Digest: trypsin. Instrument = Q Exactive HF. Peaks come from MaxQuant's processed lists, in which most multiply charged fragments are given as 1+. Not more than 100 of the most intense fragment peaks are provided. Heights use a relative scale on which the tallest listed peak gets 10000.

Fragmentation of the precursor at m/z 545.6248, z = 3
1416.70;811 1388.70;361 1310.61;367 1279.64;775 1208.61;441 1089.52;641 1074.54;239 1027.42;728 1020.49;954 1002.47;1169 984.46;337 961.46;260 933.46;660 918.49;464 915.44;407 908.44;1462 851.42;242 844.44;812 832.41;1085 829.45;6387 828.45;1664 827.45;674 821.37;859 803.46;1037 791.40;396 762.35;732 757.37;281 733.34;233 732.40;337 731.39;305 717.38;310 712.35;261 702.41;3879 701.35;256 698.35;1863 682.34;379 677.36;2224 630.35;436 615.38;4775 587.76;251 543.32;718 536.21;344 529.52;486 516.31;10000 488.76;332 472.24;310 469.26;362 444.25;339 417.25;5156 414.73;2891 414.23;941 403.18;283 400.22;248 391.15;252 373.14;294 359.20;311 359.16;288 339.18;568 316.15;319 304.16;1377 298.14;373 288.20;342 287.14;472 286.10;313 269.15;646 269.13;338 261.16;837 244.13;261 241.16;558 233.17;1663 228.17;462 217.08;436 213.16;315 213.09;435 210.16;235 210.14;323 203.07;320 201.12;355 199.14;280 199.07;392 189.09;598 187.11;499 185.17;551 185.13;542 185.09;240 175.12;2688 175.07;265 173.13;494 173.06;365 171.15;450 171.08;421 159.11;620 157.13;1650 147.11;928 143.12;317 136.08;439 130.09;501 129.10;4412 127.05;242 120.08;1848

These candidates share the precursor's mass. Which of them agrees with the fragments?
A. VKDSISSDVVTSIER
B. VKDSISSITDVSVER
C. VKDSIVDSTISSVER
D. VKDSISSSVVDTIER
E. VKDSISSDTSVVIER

VKDSISSDTSVVIER, candidate E. b and y ions matched to peaks: 10 for A, 7 for B, 5 for C, 9 for D and 15 for E.

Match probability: 95%
Annotated peaks: 516.31 y4, 417.25 y3, 615.38 y5, 702.41 y6, 175.12 y1, 304.16 y2, 1002.47 b10-H2O, 832.41 b8, 803.46 y7, 1020.49 b10, 543.32 b5, 933.46 b9, 287.14 y2-NH3, 918.49 y8, 228.17 b2, 630.35 b6, 915.44 b9-H2O, 298.14 internal DSI-H2O, 444.25 internal KDSI, 316.15 internal DSI, 717.38 b7, 403.18 internal DSIS, 391.15 internal SSDT, 400.22 y3-NH3, 1074.54 y10-H2O